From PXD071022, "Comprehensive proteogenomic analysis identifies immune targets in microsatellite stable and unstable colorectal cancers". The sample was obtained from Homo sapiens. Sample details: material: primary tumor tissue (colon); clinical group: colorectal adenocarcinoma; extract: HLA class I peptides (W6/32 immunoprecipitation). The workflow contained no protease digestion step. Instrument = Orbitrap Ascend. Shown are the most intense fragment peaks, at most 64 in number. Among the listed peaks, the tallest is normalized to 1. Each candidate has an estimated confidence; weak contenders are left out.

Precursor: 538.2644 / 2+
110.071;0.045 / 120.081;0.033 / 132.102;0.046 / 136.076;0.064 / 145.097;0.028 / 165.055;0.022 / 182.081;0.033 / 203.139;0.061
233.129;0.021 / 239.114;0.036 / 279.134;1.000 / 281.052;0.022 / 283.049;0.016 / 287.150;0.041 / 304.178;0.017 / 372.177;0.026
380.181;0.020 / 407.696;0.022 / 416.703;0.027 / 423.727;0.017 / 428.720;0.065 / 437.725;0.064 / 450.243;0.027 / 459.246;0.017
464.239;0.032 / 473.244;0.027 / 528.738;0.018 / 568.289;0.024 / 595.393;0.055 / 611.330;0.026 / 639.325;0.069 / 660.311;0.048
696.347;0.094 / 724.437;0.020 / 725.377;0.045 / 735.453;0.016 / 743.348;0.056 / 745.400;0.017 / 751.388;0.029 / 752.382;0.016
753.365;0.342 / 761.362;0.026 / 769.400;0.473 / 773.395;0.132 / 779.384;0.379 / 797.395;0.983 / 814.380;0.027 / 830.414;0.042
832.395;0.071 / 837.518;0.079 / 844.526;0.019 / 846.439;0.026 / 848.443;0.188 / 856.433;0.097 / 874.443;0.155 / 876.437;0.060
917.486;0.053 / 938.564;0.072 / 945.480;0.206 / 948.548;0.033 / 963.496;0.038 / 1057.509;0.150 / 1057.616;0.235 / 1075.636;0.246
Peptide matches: {"FRYTAGTPY": "99%"}
PTMs: none
Error: +0.7 ppm
Matched intensity: 51%
Bonds covered: 6 of 8
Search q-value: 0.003
Taxon: Homo sapiens
Precursor neutral mass: 1074.514 Da
Order not fixed by the main ion series: F1-R2, Y3-T4
Identified fragments:
imm F 120.081
imm Y 136.076
y1+ 182.081
y2+ 279.134
b2-NH3+ 287.150
b2+ 304.178
y3+ 380.181
b4+ 568.289
a5+ 611.330
b5+ 639.325
b6+ 696.347
a7+ 769.400
b7-H2O+ 779.384
b7+ 797.395
b8-H2O+ 876.437